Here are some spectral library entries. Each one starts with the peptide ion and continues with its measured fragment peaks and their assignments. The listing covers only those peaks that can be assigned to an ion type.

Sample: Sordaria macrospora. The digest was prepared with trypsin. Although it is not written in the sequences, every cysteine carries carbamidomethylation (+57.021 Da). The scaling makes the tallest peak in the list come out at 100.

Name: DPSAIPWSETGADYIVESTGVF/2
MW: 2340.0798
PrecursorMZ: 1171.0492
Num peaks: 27
166.09 4 y1
185.09 4 a2
213.16 3 int. IV
228.10 5 int. STG-18
229.12 9 int. VE
246.11 4 int. STG
256.13 3 int. PSA
258.14 6 int. TGV
265.15 4 y2
282.11 20 b3-18
284.14 7 int. PW
300.12 7 b3
345.18 8 int. STGV
353.15 62 b4-18
369.21 4 int. PSAI
371.16 63 b4
484.24 100 b5
500.21 6 int. PWSE
601.26 7 int. PWSET
621.28 4 y6-18
767.37 7 b7
854.40 4 b8
1212.54 7 b12
1327.58 29 b13
1490.64 31 b14
1603.73 22 b15
1857.85 3 y17
Confidence in the match: very strong

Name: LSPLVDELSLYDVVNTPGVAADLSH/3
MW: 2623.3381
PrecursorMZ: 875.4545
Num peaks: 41
201.12 4 b2
211.14 9 int. PL
214.12 4 int. VN
243.11 7 y2
254.15 4 int. PGV
279.10 6 int. YD
280.17 2 b3-18
298.18 4 b3
310.21 7 int. PLV
315.17 4 int. VNT
325.19 3 int. PGVA
356.19 4 y3
378.17 3 int. YDV
383.27 2 a4
392.18 2 int. LYD
411.26 3 b4
425.24 13 int. PLVD
471.22 6 y4
479.21 4 int. SLYD
510.32 6 b5
511.25 8 int. PGVAAD
542.26 7 y5
554.28 6 int. PLVDE
613.29 18 y6
667.37 9 int. PLVDEL
736.39 9 b7-18
754.39 11 b7
769.38 15 y8
848.42 2 y9-18
849.46 6 b8-18
866.44 100 y9
936.49 10 b9-18
967.49 8 y10
1063.52 13 y11-18
1064.51 13 y11-17
1067.58 2 b10
1081.52 25 y11
1162.57 3 y12-18
1163.58 3 y12-17
1180.58 7 y12
1345.69 6 b12
Confidence in the match: very strong

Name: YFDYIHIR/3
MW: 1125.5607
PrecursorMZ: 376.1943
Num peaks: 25
86.10 8 immonium L/I
110.07 5 immonium H
120.08 36 immonium F
136.08 100 immonium Y
175.12 9 y1
223.16 1 int. IH-28
235.11 5 int. FD-28
251.10 13 int. DY-28
251.15 3 int. IH
263.10 7 int. FD
269.68 2 y4^2+
279.10 4 int. DY
283.14 8 a2
288.20 9 y2
351.21 3 y5^2+
408.23 2 y3-17
408.72 3 y6^2+
414.21 2 int. YIH
425.26 46 y3
426.16 5 b3
482.26 1 y7^2+
521.32 1 y4-17
538.35 22 y4
701.41 17 y5
816.43 14 y6
Confidence in the match: very strong

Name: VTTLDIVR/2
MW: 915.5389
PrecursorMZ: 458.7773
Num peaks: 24
72.08 100 immonium V
74.06 10 immonium T
86.10 12 immonium L/I
173.13 63 a2
175.12 16 y1
183.11 16 b2-18
185.09 4 int. TT-18
187.14 15 int. TL-28
197.13 2 int. TL-18
201.12 32 b2
203.10 5 int. TT
215.14 6 int. TL
257.16 3 y2-17
274.19 5 y2
284.16 16 b3-18
308.20 2 y5^2+
330.17 5 int. TLD
349.71 3 y6-18^2+
387.27 34 y3
502.30 56 y4
615.38 40 y5
698.42 2 y6-18
716.43 97 y6
817.48 30 y7
Confidence in the match: very strong